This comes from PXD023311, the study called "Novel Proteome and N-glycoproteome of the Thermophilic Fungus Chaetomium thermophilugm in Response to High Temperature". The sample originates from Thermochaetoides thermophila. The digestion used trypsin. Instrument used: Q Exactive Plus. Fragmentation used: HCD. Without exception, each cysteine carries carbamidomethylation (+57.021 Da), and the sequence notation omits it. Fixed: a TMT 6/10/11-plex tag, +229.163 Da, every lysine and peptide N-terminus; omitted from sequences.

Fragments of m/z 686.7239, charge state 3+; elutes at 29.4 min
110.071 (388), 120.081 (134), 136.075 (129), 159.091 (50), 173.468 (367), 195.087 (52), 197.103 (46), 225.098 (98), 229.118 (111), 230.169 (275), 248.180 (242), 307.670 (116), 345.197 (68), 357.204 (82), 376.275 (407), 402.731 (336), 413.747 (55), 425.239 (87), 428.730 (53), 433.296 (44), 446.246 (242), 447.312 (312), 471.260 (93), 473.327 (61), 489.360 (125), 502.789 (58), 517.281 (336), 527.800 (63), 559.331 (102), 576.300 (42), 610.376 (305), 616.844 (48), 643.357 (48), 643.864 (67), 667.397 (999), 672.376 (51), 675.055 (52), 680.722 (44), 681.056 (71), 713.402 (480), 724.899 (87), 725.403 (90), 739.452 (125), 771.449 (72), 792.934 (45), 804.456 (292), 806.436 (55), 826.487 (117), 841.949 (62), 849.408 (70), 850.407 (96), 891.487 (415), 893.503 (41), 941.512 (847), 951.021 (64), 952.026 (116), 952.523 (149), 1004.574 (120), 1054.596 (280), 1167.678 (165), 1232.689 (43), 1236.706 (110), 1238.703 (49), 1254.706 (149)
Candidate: DTAPVIDLLSHGYAK
Assignment confidence: 99%
Not ruled out: n/a
Modifications: only the fixed ones
Error: -3.1 ppm
Source protein: Large ribosomal subunit protein uL15 (CTHT_0067510, G0SGT6)
Location: 112-126
Protein's organism: Chaetomium thermophilum
Observed mass: 2057.150 Da
Stretches of unproven order: P4-V5
Identified fragments: y1 +K 376.275, y2 +A 447.312, y3 +Y 610.376, y4 +G 667.397, y5 +H 804.456, y5^2+ 402.731, y6 +S 891.487, y7 +L 1004.574, y7^2+ 502.789, y8^2+ +L 559.331, y9 +D 1232.689, y9^2+ 616.844, y12^2+ +PVI 771.449, b1 +D 345.197, b2 +T 446.246, b3 +A 517.281, b5 +PV 713.402, b6 +I 826.487, b7 +D 941.512, b8 +L 1054.596, b9 +L 1167.678, b10 +S 1254.706, b12^2+ +HG 724.899, b13^2+ +Y 806.436, b14^2+ +A 841.949, b10-H2O 1236.706, p-H2O^3+ 680.722, internal HG 195.087, internal SH-CO 197.103, internal SH 225.098, internal ID 229.118, internal PVID 425.239, H immonium 110.071, Y immonium 136.075, cleaved tag 230.169, p-H2O^3+ isotope 681.056, b12^2+ isotope 725.403